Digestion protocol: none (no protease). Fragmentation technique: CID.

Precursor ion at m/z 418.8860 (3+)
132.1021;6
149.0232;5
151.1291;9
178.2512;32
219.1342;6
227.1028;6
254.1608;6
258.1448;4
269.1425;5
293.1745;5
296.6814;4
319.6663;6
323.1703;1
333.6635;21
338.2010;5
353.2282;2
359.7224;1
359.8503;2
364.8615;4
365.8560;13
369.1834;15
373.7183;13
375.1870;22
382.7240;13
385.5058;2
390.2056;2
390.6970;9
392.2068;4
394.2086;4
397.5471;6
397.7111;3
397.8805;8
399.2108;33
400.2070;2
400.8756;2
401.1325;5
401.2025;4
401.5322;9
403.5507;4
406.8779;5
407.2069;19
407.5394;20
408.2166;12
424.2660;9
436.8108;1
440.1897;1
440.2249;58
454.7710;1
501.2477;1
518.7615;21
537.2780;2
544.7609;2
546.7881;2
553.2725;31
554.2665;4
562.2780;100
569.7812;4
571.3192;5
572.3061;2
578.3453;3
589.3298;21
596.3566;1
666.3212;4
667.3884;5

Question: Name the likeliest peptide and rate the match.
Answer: RPADPEKNQSL, near certain

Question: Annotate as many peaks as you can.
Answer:
132.10  y1+
219.13  y2+
227.10  internal PE
254.16  b2+
258.14  internal EK
269.14  b5++
333.66  b6++
397.71  b7++
399.21  y7-H2O++
408.22  y7++
440.22  b4+
501.25  y9++
518.76  b9++
537.28  b5+
553.27  b10-H2O++
562.28  b10++
571.32  y5-H2O+
572.31  y5-NH3+
589.33  y5+
666.32  b6+

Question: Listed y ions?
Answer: y1, y2, y5, y7 and y9.

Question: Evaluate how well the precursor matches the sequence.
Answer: m/z (calc) = 418.8861; error = -0.2 ppm.

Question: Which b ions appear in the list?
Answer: b2, b4, b5, b6, b7, b9 and b10.